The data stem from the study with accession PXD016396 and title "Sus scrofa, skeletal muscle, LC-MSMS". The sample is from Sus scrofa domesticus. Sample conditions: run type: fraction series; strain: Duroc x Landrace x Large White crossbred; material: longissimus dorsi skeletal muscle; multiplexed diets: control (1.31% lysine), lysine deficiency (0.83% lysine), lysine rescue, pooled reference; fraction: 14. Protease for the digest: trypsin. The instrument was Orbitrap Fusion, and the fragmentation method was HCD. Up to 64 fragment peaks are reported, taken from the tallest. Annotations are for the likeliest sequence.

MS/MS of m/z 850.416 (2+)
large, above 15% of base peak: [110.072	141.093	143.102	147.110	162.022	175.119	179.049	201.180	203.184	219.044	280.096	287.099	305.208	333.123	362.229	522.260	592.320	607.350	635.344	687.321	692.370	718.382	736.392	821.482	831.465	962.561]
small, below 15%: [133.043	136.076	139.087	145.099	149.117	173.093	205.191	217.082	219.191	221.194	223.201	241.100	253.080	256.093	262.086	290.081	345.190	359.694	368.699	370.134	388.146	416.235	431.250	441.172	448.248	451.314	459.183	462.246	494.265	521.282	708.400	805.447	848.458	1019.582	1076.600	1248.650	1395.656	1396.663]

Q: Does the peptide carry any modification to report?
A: Yes, namely an iTRAQ 8-plex tag on the N-terminus, carbamidomethylation on C2 and carbamidomethylation on C14.

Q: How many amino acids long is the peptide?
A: Its length is 14 residues.

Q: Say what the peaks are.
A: 133.043 [Imm-C(cam)]; 173.093 [int. TA]; 179.049 [y(1)]; 217.082 [int. DT]; 262.086 [y(2)-18]; 280.096 [y(2)]; 287.099 [int. GGGD]; 333.123 [y(3)-18]; 362.229 [b(1)]; 494.265 [a(2)]; 522.260 [b(2)]; 607.350 [a(3)]; 635.344 [b(3)]; 708.400 [a(4)]; 718.382 [b(4)-18]; 736.392 [b(4)]; 831.465 [b(5)-18]; 962.561 [b(6)]; 1019.582 [b(7)]; 1076.600 [b(8)]; 1248.650 [b(10)]

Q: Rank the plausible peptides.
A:
1. [iTRAQ8plex]-GC[Carbamidomethyl]ITIIGGGDTATC[Carbamidomethyl] [very high, 99%]

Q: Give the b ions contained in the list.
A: b1, b2, b3, b4, b6, b7, b8 and b10.